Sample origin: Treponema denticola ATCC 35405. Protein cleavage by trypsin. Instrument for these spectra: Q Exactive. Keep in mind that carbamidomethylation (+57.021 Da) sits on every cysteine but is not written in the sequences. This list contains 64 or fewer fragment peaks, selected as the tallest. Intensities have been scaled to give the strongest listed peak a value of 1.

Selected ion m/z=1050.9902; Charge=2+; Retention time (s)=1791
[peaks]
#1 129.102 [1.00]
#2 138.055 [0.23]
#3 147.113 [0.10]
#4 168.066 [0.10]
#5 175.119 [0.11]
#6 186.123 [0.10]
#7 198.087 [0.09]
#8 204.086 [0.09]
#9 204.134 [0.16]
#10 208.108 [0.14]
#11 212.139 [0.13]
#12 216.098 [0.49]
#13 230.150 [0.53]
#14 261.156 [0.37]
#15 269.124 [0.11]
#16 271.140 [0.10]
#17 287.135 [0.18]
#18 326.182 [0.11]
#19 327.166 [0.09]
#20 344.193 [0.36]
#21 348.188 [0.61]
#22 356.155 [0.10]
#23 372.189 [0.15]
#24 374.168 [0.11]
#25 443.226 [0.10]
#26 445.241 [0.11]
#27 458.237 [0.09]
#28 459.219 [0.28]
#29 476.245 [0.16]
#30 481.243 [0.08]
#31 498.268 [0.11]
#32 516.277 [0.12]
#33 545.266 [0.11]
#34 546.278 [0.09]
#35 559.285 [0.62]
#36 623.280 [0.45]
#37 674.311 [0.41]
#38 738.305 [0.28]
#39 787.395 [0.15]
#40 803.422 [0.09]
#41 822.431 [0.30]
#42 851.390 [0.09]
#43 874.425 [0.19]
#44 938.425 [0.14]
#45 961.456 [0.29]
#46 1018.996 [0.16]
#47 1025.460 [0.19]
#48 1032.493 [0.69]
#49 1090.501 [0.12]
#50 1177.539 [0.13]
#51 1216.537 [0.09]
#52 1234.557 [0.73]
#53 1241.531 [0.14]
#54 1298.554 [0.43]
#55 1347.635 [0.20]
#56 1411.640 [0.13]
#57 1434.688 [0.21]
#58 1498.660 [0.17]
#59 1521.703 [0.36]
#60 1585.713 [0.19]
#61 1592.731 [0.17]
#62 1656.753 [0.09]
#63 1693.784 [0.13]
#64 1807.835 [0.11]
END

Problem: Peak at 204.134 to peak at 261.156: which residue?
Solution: Observed difference: 57.022. Matching residue: glycine (G). Residue mass: 57.021.

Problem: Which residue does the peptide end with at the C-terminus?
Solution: K, that is, lysine.

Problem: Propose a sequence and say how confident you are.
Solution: TKNTASSLGSESSLDM(+15.99)QSGGK, confident

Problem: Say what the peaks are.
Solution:
147.113	y1
204.134	y2
261.156	y3
348.188	y4
476.245	y5
623.280	y6
738.305	y7
851.390	y8
938.425	y9
1025.460	y10
1241.531	y12
1298.554	y13
1411.640	y14
1498.660	y15
1585.713	y16
230.150	b2
344.193	b3
445.241	b4
516.277	b5
803.422	b8
129.102	y1-H2O
186.123	y2-H2O
458.237	y5-H2O
459.219	y5-NH3
559.285	y6-CH4SO
674.311	y7-CH4SO
787.395	y8-CH4SO
874.425	y9-CH4SO
961.456	y10-CH4SO
1090.501	y11-CH4SO
1177.539	y12-CH4SO
1234.557	y13-CH4SO
1347.635	y14-CH4SO
1521.703	y16-CH4SO
1592.731	y17-CH4SO
1693.784	y18-CH4SO
1807.835	y19-CH4SO
212.139	b2-H2O
326.182	b3-H2O
327.166	b3-NH3
498.268	b5-H2O
1018.996	precursor-CH4SO²⁺
198.087	int(NT-H2O)
216.098	int(NT)
269.124	int(NTA-H2O)
287.135	int(NTA)
374.168	int(NTAS)

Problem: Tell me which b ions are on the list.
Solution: b2, b3, b4, b5 and b8.

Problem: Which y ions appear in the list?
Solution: y1, y2, y3, y4, y5, y6, y7, y8, y9, y10, y12, y13, y14, y15 and y16.

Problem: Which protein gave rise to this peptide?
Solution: Uncharacterized protein TP-0789 domain-containing protein (TDE_0468, Q73QH5), residues 32 to 52.